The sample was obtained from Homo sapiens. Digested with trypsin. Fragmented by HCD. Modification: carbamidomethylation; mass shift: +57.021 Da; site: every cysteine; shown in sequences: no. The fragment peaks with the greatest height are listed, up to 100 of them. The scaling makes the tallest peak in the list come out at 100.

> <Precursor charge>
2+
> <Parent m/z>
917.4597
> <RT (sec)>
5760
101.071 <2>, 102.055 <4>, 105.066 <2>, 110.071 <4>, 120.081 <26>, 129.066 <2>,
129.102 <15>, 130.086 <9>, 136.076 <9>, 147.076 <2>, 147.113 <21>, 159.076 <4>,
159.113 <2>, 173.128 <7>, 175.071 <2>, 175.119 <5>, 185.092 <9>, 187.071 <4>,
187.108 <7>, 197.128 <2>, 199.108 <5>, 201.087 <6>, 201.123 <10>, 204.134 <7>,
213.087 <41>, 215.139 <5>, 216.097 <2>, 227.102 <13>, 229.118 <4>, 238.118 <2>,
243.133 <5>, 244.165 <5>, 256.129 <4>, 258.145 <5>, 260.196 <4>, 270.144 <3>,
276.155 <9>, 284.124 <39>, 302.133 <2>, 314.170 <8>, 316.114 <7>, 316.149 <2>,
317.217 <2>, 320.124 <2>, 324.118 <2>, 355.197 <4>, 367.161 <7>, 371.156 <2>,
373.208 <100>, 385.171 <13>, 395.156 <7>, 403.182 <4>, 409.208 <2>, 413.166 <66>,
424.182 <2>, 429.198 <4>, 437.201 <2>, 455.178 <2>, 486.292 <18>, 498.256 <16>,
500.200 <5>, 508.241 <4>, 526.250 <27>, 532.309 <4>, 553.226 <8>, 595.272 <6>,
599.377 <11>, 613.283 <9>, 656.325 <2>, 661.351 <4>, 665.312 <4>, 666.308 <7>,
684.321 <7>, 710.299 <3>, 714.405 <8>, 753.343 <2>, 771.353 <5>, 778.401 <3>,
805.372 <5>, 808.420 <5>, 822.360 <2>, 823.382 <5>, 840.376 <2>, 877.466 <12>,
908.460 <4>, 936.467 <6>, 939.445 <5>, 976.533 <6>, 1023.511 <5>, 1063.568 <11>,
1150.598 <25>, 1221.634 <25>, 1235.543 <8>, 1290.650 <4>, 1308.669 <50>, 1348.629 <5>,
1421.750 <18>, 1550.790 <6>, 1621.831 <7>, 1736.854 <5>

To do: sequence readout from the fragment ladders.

Charge 2+ and m/z 917.4597 put the neutral mass of the precursor at 1832.905 Da.

y ladder, starting at 19.018 for water plus a proton, read from the C-terminus:
y1 147.113: +128.095 = K
y2 276.155: +129.042 = E
y3 373.208: +97.053 = P
y4 486.292: +113.084 = L/I
y5 599.377: +113.085 = L/I
y6 714.405: +115.028 = a mass that would fit D
y7 877.466: +163.061 = Y
y8 976.533: +99.067 = V
y9 1063.568: +87.035 = S
y10 1150.598: +87.030 = S
y11 1221.634: +71.036 = A
y12 1308.669: +87.035 = S
y13 1421.750: +113.081 = L/I
y14 1550.790: +129.040 = E
y15 1621.831: +71.041 = A
y16 1736.854: +115.023 = D
End of the y ladder to MH+: 97.06 = P

b-ion ladder, read starting at the N-terminus, from a single proton (1.007):
b2 213.087: +212.080 = tentatively D + P, order unknown
b3 284.124: +71.037 = A
b4 413.166: +129.042 = E
b5 526.250: +113.084 = L/I
b6 613.283: +87.033 = S
b7 684.321: +71.038 = A
b8 771.353: +87.032 = S
b 1235.543: +464.190 = a gap that this step does not resolve
b 1348.629: +113.086 = L/I

Result: PDAELSASSVY[gap 115.028]LLPEK, incomplete where a mass is shown. L stands for leucine or isoleucine, which have the same mass.

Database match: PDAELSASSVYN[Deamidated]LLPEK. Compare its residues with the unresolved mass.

N[Deamidated] weighs 115.027, for the gap of 115.028.
The whole peptide comes to 1832.904 Da, against 1832.905 measured.

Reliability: almost certain
Identified fragments: 147.113 is y1, 276.155 is y2, 373.208 is y3, 486.292 is y4, 599.377 is y5, 714.405 is y6, 877.466 is y7, 976.533 is y8, 1063.568 is y9, 1150.598 is y10, 1221.634 is y11, 1308.669 is y12, 1421.750 is y13, 1550.790 is y14, 1621.831 is y15, 1736.854 is y16, 213.087 is b2, 284.124 is b3, 413.166 is b4, 526.250 is b5, 613.283 is b6, 684.321 is b7, 771.353 is b8, 1235.543 is b12, 1348.629 is b13, 129.102 is y1-18, 130.086 is y1-17, 258.145 is y2-18, 355.197 is y3-18, 1290.650 is y12-18, 395.156 is b4-18, 508.241 is b5-18, 595.272 is b6-18, 666.308 is b7-18, 753.343 is b8-18, 840.376 is b9-18, 939.445 is b10-18, 185.092 is a2, 256.129 is a3, 385.171 is a4, 498.256 is a5, 656.325 is a7, 908.460 is prec-18^2, 147.076 is int SS-28, 159.076 is int SA, 159.113 is int SV-28, 173.128 is int LS-28, 175.071 is int SS, 187.071 is int DA, 187.108 is int SV, 199.108 is int PE-28, 201.087 is int AE, 201.123 is int LS, 215.139 is int EL-28, 227.102 is int PE, 229.118 is int N[Deamidated]L, 243.133 is int EL, 314.170 is int AEL, 316.114 is int DAE, 429.198 is int DAEL, 437.201 is int SSVY, 102.055 is imm. E, 136.076 is imm. Y